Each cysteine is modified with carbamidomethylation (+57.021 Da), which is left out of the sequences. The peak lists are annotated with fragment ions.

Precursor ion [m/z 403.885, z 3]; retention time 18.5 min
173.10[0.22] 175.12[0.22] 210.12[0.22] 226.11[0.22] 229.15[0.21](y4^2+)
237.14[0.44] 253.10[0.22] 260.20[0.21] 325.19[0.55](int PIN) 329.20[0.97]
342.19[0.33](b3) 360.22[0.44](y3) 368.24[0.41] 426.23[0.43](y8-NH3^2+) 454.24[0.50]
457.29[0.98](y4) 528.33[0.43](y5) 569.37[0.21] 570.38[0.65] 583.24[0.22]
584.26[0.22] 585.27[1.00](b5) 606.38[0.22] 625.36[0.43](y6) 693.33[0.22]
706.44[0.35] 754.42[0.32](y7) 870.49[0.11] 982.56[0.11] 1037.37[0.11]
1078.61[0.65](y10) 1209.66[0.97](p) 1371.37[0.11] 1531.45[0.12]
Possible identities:
  MPINEPAPGRK | 99%
Mods: none; Formula: C52H88N16O15S; Calculated mass: 1208.6336 Da; Bonds covered: 7 of 10; Measured neutral mass: 1208.633 Da; Order not shown by the fragments: P2-I3, G9-K11

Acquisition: Protein digestion was performed with trypsin.